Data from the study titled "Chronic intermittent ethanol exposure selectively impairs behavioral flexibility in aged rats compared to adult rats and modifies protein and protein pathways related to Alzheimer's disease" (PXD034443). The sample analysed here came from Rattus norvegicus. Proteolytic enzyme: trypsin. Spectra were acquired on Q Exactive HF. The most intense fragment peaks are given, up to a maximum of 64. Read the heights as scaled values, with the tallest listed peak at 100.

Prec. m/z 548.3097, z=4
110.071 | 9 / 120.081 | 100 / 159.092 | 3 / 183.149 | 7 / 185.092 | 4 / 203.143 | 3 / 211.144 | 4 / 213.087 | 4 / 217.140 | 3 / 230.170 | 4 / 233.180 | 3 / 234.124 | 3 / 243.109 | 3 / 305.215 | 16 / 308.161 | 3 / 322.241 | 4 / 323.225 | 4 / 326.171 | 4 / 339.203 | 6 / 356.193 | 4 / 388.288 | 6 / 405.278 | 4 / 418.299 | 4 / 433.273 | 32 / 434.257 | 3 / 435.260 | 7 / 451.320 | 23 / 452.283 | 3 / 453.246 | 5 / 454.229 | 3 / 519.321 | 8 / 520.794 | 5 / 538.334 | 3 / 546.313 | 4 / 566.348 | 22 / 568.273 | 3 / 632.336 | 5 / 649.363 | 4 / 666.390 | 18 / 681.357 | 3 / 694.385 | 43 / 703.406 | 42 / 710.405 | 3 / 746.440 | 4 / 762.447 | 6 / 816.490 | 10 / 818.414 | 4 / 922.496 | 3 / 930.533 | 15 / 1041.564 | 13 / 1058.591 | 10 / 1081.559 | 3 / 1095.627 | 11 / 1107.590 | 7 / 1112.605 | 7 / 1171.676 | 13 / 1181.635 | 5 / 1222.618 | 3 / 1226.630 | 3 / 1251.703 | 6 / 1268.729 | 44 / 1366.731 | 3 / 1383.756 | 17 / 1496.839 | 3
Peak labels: 451.320 [y1 +K[TMTpro]], 566.348 [y2 +D], 703.406 [y3 +H], 816.490 [y4 +L], 930.533 [y5 +N], 1058.591 [y6 +Q], 1171.676 [y7 +L], 1268.729 [y8 +P], 1383.756 [y9 +D], 1496.839 [y10 +I], 433.273 [b1 +[TMTpro]-Q], 694.385 [b3 +NF], 922.496 [b5 +ID], 1041.564 [y6-NH3], 520.794 [y6-H2O++], 1251.703 [y8-NH3], 1366.731 [y9-NH3], 405.278 [a1], 519.321 [a2], 666.390 [a3], 183.149 [PL-CO internal], 185.092 [DP-CO internal], 211.144 [PL internal], 213.087 [DP internal], 243.109 [QN internal], 326.171 [IDP internal], 339.203 [PLQ internal], 356.193 [LQN internal], 453.246 [PLQN internal], 454.229 [DPLQ internal], 110.071 [imm H], 120.081 [imm F], 305.215 [intact tag]
Sequence: [TMTpro]-QNFIDPLQNLHDK[TMTpro]
Confidence: very strong, 99%
Not ruled out: none close
Precursor mass error: +0.3 ppm; Explained intensity: 79%; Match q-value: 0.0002; Protein: Endophilin-A1 (Sh3gl2, O35179); Protein positions: 137-149; Organism: Rattus norvegicus; Measured neutral mass: 2189.210 Da; Stretches of unproven order: N2-F3